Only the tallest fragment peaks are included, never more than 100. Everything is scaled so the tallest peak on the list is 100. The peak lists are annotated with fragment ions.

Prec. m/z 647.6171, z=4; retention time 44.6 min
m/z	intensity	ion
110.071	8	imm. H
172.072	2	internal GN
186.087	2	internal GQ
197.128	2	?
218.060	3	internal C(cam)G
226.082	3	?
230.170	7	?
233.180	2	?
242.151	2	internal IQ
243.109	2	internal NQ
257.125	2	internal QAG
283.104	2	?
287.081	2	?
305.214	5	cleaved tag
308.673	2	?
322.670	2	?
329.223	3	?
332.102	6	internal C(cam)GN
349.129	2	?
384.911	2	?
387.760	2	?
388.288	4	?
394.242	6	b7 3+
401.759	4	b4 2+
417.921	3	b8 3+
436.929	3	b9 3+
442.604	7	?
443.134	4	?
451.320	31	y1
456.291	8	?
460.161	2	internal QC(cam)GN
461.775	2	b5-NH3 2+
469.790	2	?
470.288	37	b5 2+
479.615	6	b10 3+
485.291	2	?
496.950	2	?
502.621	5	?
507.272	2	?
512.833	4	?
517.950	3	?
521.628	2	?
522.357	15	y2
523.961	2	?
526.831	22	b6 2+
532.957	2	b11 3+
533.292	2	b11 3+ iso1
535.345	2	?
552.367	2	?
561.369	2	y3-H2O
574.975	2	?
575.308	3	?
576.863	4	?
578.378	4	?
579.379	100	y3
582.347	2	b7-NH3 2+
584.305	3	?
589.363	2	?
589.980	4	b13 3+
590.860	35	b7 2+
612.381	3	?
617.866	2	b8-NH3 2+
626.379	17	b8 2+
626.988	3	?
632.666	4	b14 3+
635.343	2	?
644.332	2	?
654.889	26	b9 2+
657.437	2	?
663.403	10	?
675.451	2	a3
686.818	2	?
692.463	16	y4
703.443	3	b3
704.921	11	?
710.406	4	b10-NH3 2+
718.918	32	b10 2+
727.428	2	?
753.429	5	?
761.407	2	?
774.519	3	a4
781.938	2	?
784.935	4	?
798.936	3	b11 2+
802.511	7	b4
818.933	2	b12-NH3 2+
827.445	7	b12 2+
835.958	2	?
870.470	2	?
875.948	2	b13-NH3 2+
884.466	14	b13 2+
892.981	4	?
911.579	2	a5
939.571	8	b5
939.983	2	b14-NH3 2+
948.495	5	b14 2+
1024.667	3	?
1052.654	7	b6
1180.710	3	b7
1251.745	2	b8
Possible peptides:
* (tmtpro)-REIVHIQAGQC(cam)GNQIGAK(tmtpro) | 50%
* (tmtpro)-REIVHLQAGQC(cam)GNQIGAK(tmtpro) | 50%
Mass alone cannot separate the I and L versions.
Neutral mass: 2586.439 Da

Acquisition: Sample from Homo sapiens. Sample conditions: strain: HEC-50B; material: cells; time: 12 days culture; extract: phosphopeptides (Fe-NTA enrichment); mixed conditions: wild type and MAPK14 knockout, 2D monolayer and 3D spheroid; fraction: 2. Digestion protease: trypsin. Fragmentation was carried out by HCD, with Orbitrap Exploris 480 as the instrument.